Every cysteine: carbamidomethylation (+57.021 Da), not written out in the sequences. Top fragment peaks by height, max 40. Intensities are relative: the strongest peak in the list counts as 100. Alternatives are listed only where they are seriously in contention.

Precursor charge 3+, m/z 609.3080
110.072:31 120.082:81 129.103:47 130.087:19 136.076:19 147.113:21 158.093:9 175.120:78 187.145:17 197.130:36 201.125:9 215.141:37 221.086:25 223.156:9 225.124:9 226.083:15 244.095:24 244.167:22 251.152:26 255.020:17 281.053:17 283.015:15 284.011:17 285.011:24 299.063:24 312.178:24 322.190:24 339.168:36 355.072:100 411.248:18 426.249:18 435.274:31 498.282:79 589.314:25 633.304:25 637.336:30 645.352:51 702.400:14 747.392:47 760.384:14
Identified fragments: y1 +R 175.120, y2 +H 312.178, y3 +V 411.248, y4 +S 498.282, y5 +F 645.352, y6 +D 760.384, y1-NH3 158.093, b2-H2O 225.124, b3-H2O 339.168, b5-H2O 589.314, b6-H2O 702.400, a2 215.141, int IH-CO 223.156, int IH 251.152, imm H 110.072, imm F 120.082
Candidates, best first:
* ELNIHLTMNDFSVHR [very likely, 90%]
Modifications: none
Chemical formula: C79H124N24O24S
Monoisotopic mass: 1824.8941 Da
Error: +4.4 ppm
Species: Homo sapiens
Measured neutral mass: 1824.902 Da
Residues whose order the peaks leave open: E1-N9

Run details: Sample origin: Homo sapiens. Precursor fragmentation: HCD.